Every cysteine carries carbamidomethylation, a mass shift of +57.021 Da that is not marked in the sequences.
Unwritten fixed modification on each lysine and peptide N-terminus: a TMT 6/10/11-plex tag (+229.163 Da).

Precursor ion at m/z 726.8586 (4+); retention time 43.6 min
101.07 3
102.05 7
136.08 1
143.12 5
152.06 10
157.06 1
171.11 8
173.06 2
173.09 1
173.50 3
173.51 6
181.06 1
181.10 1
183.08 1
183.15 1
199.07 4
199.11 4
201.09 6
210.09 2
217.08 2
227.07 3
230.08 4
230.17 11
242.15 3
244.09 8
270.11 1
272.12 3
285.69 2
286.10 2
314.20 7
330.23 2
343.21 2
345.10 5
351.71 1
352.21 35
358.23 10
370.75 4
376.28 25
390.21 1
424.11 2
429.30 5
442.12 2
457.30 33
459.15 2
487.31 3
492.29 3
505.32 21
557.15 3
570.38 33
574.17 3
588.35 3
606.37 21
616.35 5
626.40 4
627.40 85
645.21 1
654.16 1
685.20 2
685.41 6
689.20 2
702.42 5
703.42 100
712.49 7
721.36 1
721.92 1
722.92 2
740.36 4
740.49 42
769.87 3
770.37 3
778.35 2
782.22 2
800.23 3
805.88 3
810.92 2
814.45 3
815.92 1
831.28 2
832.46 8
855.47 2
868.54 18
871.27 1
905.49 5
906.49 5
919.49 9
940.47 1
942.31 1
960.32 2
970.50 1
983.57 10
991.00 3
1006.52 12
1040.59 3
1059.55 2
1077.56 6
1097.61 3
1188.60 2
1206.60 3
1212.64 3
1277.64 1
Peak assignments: 376.28 -> y1, 505.32 -> y2, 606.37 -> y3, 703.42 -> y4, 352.21 -> y4^2, 832.46 -> y5, 919.49 -> y6, 1006.52 -> y7, 1077.56 -> y8, 1206.60 -> y9, 1277.64 -> y10, 358.23 -> b2, 457.30 -> b3, 570.38 -> b4, 627.40 -> b5, 740.49 -> b6, 868.54 -> b7, 983.57 -> b8, 1040.59 -> b9, 1097.61 -> b10, 1212.64 -> b11, 487.31 -> y2-H2O, 588.35 -> y3-H2O, 685.41 -> y4-H2O, 343.21 -> y4-H2O^2, 814.45 -> y5-H2O, 1059.55 -> y8-H2O, 1188.60 -> y9-H2O, 330.23 -> a2, 429.30 -> a3, 712.49 -> a6, 143.12 -> AV-CO internal, 171.11 -> AV internal, 173.06 -> DG internal, 173.09 -> AE-CO internal, 181.10 -> PT-H2O internal, 183.08 -> AE-H2O internal, 199.07 -> SE-H2O internal, 199.11 -> PT internal, 201.09 -> AE internal, 217.08 -> SE internal, 230.08 -> DN internal, 242.15 -> LQ internal, 244.09 -> QD internal, 272.12 -> AAE internal, 345.10 -> DND internal, 101.07 -> imm(Q), 102.05 -> imm(E), 230.17 -> tag ion
Rank 1: GAVLGLQDGGDNDDAAEASSEPTEK (firm)
Molecular formula: C114[13C]8H196N30[15N]2O49
Calculated mass: 2903.4038 Da
Matched intensity: 82%
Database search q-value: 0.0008
From protein: Protein phosphatase Slingshot homolog 3 (SSH3, Q8TE77)
Location: 43-67
Stretches of unproven order: G1-A2, N12-A15

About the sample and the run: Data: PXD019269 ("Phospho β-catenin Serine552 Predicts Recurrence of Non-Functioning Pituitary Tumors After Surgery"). Sample origin: Homo sapiens. Experimental condition: material: pituitary tumour tissue; clinical group: non-functioning pituitary tumour; extract: TiO2 phosphopeptide enrichment; tmt channels: non-invasive/non-recurrent (126), invasive (127, 129), recurrent (130); fraction: bRPLC fraction 2. Protein cleavage by trypsin. Fragmentation: HCD; instrument: LTQ Orbitrap.